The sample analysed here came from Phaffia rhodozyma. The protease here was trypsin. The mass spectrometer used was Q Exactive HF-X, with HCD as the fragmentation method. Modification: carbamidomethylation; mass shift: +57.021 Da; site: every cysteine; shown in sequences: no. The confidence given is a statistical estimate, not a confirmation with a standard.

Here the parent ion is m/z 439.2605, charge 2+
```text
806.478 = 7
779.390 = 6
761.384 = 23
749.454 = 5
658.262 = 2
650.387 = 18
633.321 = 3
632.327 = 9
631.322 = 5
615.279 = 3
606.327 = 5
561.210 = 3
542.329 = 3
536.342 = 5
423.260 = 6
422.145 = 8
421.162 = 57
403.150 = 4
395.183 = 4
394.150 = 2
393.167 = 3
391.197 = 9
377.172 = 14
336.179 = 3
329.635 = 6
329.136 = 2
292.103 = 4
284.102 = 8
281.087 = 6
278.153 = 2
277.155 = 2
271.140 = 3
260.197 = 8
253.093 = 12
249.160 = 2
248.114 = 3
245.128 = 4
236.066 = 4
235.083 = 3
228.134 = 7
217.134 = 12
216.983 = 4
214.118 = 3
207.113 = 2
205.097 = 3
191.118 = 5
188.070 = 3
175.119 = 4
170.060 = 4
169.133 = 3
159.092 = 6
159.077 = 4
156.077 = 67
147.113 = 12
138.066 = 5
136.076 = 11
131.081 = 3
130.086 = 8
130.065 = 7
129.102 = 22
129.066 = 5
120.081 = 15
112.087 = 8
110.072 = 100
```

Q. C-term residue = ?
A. Lysine, written K.

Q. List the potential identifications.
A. AGVNLYIK - 0.99

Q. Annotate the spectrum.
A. {"129.102": "y1-18", "650.387": "y5", "147.113": "y1", "136.076": "imm Y", "260.197": "y2", "130.086": "y1-17", "806.478": "y7", "228.134": "b3", "423.260": "y3", "749.454": "y6", "536.342": "y4", "129.066": "b2"}

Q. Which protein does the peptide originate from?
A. Polyadenylate-binding protein (A0A0F7SJR2), residues 304 to 311.

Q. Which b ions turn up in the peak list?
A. b2 and b3.

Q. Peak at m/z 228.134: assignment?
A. m/z 228.134 is labelled b3, which refers to the first 3 residues (AGV), charge 1+.